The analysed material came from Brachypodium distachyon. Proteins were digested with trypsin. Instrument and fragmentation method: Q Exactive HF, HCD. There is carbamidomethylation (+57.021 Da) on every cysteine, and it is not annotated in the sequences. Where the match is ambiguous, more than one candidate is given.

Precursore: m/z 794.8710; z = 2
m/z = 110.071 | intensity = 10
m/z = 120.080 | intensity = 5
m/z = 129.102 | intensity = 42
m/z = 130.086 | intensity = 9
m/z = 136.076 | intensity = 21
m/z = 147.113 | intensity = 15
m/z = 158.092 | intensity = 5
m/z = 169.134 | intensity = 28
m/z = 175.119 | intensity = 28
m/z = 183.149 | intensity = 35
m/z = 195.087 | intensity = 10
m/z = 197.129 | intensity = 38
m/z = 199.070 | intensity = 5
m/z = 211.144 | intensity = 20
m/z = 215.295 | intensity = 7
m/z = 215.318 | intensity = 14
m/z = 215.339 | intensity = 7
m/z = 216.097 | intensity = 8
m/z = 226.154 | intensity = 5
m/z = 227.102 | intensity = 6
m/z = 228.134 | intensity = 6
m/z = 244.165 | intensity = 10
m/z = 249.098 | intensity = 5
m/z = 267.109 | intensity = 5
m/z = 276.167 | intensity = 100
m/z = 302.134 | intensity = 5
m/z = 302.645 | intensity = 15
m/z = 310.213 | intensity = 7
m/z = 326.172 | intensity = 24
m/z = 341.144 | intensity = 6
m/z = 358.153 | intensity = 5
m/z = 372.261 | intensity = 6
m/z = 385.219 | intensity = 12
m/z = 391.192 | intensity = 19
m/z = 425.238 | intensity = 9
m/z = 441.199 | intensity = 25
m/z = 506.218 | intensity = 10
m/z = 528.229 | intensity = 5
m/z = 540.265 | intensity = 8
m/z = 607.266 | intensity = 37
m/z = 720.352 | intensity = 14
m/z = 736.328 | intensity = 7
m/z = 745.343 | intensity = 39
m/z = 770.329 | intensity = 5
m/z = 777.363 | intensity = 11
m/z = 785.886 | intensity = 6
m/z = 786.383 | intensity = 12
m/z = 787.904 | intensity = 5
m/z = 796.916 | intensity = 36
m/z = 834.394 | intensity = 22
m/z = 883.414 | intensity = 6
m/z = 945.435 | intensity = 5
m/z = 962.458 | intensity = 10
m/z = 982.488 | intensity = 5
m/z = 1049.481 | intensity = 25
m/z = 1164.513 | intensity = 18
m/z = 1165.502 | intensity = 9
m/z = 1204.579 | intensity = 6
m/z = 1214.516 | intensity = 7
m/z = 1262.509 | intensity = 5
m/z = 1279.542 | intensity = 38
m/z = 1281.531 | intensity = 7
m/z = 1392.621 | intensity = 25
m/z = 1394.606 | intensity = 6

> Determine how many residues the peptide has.
14 amino acid residues.

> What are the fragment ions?
175.119 = y1 +R, 276.167 = y2 +T, 391.192 = y3 +D, 506.218 = y4 +D, 607.266 = y5 +T, 720.352 = y6 +I, 834.394 = y7 +N, 962.458 = y8 +Q, 1049.481 = y9 +S, 1164.513 = y10 +D, 1279.542 = y11 +D, 1392.621 = y12 +L, 745.343 = y13^2 +P, 197.129 = b2 +VP, 310.213 = b3 +L, 425.238 = b4 +D, 540.265 = b5 +D, 982.488 = b9, 158.092 = y1-17, 945.435 = y8-17, 1262.509 = y11-17, 736.328 = y13-18^2, 169.134 = a2, 183.149 = PL-28 internal, 211.144 = PL internal, 216.097 = SQ internal, 228.134 = NI internal, 326.172 = PLD internal, 441.199 = PLDD internal, 528.229 = PLDDS internal

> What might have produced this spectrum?
VPLDDSQNITDDTR
Confidence in the match: strong

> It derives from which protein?
Phosphoglycerate kinase (LOC100831948, I1HI25), residues 101 to 114.